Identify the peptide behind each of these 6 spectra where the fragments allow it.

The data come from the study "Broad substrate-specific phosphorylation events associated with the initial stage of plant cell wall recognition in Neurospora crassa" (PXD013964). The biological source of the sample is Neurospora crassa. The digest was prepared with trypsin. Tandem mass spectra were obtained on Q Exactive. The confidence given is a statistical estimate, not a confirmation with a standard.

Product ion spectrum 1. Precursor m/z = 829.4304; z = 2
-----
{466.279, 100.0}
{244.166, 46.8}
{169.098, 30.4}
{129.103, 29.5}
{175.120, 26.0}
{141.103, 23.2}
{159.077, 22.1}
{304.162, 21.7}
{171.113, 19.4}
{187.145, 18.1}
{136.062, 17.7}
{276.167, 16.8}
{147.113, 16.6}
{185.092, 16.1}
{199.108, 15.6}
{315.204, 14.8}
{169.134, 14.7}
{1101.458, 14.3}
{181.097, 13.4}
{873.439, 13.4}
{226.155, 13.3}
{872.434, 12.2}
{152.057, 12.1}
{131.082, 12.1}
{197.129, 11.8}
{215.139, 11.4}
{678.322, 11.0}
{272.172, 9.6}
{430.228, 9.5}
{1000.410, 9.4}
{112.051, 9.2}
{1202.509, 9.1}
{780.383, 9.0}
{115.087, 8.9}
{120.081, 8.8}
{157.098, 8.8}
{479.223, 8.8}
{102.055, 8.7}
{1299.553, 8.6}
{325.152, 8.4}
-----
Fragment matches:
- 129.103: y1-H2O
- 141.103: a2
- 147.113: y1
- 169.098: b2
- 226.155: y2-H2O
- 244.166: y2
- 315.204: y3
Assignment: APSGTT[+79.9663]PVQTPLLAPK
Estimated confidence: 45%
Other possibilities: APSGTTPVQT[+79.9663]PLLAPK (prob. 30%); APSGT[+79.9663]TPVQTPLLAPK (prob. 10%)

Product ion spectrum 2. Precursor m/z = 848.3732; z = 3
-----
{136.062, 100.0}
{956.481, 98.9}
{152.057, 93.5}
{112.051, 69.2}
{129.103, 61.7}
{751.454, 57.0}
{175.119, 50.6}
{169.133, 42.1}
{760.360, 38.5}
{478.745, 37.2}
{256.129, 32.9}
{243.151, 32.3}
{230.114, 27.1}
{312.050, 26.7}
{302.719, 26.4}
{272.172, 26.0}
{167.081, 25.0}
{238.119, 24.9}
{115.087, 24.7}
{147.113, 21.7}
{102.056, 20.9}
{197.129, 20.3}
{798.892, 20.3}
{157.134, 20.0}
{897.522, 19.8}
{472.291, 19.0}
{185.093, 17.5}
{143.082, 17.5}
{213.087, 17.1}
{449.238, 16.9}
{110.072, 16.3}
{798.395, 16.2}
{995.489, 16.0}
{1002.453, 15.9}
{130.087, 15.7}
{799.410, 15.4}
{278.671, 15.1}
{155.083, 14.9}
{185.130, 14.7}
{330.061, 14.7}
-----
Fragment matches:
- 102.056: immonium E
- 110.072: immonium H
- 115.087: a2
- 129.103: y1-H2O
- 130.087: y1-NH3
- 143.082: b2
- 147.113: y1
- 238.119: internal-PSA-H2O
- 256.129: internal-PSA
- 449.238: y5
- 478.745: y10++
- 760.360: y8
- 956.481: y10
Assignment: AAGS[+79.9663]LS[+79.9663]EKEGEPSALPVSSHGGSTK
Estimated confidence: 20%
Other possibilities: AAGS[+79.9663]LSEKEGEPS[+79.9663]ALPVSSHGGSTK (prob. 20%); AAGSLS[+79.9663]EKEGEPS[+79.9663]ALPVSSHGGSTK (prob. 20%)

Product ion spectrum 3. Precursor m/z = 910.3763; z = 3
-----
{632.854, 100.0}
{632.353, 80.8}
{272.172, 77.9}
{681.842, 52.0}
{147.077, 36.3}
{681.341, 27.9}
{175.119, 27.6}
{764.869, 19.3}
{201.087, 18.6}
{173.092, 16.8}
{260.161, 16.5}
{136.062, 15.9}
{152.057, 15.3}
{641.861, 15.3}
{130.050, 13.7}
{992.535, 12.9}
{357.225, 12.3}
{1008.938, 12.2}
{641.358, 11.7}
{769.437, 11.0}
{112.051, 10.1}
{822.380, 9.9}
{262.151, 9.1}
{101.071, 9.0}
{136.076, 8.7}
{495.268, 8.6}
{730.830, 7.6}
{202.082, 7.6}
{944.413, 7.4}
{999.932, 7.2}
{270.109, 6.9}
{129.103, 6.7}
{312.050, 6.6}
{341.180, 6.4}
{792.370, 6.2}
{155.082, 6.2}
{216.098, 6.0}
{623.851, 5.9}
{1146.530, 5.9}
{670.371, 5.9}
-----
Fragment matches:
- 173.092: a2
- 175.119: y1
- 201.087: b2
- 270.109: b3-H2O
- 764.869: y13-H3PO4++
- 769.437: y6-H2O
- 822.380: y14-H3PO4++
- 944.413: y16-H3PO4++
- 1008.938: y17-H3PO4++
- 1146.530: y9
Assignment: AESNNVEEDDAS[+79.9663]LEEDDDVELRR
Estimated confidence: 90%
Modifications: phosphorylation on S12
Chemical formula: C104H166N31O53P
Backbone bonds with an ion: 3 of 22
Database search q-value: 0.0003

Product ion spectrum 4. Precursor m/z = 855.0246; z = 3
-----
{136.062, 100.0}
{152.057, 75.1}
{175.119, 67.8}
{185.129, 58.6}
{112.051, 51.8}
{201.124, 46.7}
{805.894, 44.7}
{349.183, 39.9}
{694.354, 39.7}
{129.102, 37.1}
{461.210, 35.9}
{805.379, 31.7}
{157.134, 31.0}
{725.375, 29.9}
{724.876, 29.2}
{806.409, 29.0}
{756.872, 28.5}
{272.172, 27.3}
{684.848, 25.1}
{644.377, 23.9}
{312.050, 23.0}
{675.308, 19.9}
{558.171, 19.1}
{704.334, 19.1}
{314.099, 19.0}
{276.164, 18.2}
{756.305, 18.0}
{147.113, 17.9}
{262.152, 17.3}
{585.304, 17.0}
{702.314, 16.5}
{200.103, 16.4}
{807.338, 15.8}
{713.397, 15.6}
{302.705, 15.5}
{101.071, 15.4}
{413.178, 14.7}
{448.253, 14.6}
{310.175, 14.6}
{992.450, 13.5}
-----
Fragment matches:
- 101.071: immonium Q
- 157.134: a2
- 175.119: y1
- 185.129: b2
- 461.210: y4
- 585.304: b7
- 702.314: y12++
- 704.334: y6
- 807.338: b15++
Assignment: LAAQGGSARS[+79.9663]T[+79.9663]PQLDMDKDGNDR
Estimated confidence: 45%
Other possibilities: LAAQGGS[+79.9663]ARST[+79.9663]PQLDMDKDGNDR (prob. 30%); LAAQGGS[+79.9663]ARS[+79.9663]TPQLDMDKDGNDR (prob. 15%)

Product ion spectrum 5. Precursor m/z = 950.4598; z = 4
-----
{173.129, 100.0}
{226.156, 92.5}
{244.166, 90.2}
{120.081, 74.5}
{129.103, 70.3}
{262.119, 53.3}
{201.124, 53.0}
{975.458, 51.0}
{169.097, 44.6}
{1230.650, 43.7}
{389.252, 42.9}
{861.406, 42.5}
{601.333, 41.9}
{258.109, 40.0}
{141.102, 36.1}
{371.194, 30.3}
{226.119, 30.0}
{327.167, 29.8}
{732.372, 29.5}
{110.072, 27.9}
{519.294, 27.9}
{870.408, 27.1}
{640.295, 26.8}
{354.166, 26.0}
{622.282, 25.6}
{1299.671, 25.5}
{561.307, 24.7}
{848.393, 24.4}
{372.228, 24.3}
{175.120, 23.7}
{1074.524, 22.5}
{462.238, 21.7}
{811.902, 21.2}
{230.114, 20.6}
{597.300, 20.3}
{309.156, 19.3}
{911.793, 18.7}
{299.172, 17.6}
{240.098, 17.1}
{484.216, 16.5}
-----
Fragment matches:
- 120.081: immonium F
- 129.103: y1-H2O
- 141.102: internal-PA-CO
- 169.097: internal-PA
- 173.129: a2
- 201.124: b2
- 226.119: internal-PAG
- 226.156: y2-H2O
- 230.114: internal-AGT
- 244.166: y2
- 262.119: internal-FN
- 327.167: internal-TPAG
- 371.194: internal-TTPA
- 372.228: y4
- 462.238: b4
- 484.216: internal-PASNN
- 519.294: y5
- 561.307: b5
- 597.300: internal-PASNNI
- 601.333: y6-NH3
- 811.902: y16++
- 861.406: b8-NH3
- 1230.650: y13
- 1299.671: y14-H3PO4
Assignment: SIFNVESTTPAGTPASNNIFGAPKS[+79.9663]PGSGLSNVFGAPK
Estimated confidence: 50%

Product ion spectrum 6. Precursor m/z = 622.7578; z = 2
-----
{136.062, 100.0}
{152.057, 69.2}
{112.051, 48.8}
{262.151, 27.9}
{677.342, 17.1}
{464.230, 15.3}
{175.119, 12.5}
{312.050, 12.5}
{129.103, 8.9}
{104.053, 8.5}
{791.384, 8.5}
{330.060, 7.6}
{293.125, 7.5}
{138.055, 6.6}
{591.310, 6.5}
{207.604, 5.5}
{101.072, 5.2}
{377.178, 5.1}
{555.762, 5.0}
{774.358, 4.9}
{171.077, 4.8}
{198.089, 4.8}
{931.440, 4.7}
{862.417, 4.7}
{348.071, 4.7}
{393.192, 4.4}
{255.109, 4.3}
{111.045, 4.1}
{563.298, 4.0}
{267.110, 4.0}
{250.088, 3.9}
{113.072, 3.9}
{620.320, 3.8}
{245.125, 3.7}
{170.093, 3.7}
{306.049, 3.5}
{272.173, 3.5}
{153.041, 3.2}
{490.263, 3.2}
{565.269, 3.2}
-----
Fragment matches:
- 101.072: a1
- 104.053: immonium M
- 175.119: y1
- 198.089: b2-H2O
- 245.125: y2-NH3
- 262.151: y2
- 393.192: y3
- 464.230: y4
- 563.298: y5
- 620.320: y6
- 677.342: y7
- 774.358: y8-NH3
- 791.384: y8
- 862.417: y9
- 931.440: y10-H3PO4
Assignment: QSS[+79.9663]ANGGVAMSR
Estimated confidence: 60%
Other possibilities: QS[+79.9663]SANGGVAMSR (prob. 40%)